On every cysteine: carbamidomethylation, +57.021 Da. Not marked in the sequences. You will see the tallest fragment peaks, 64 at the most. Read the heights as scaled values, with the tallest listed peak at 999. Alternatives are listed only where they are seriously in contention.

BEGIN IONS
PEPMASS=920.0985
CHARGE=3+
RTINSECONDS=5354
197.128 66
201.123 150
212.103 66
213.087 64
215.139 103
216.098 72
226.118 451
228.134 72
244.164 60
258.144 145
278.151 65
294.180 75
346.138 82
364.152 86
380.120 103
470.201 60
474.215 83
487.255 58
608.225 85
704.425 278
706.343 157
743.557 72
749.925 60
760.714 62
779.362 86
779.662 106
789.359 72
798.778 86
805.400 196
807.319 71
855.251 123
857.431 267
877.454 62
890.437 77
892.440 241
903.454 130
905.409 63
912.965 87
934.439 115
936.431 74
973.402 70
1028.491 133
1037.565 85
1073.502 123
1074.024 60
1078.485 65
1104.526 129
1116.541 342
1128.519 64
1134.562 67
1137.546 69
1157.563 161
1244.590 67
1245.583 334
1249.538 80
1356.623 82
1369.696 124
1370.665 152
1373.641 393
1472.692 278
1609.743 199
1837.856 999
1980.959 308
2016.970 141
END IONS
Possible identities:
1) (pyro)-QNYPQYSATIHVQESHSTGNITSGR (0.90)
Modified residues: cyclisation to pyroglutamate on the N-terminus; Elemental formula: C117H176N36O42; Theoretical neutral mass: 2757.2743 Da; Backbone bonds with an ion: 6 of 24; Order taken from the database: Q1-I10, S15-H16, S17-R25
Ions assigned: 805.400 y15++, 892.440 y9, 903.454 y17-H2O++, 1116.541 y11, 1128.519 y21-NH3++, 1245.583 y12, 1356.623 y13-NH3, 1373.641 y13, 1472.692 y14, 1609.743 y15

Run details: Taxon: Schistosoma mansoni. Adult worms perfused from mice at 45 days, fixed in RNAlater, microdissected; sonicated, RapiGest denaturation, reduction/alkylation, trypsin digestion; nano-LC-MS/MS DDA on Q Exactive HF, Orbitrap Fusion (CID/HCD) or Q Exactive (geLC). The sample: material: male head; time: adult, 45 days after mouse infection; sex: male. The peptides come from proteins digested with trypsin.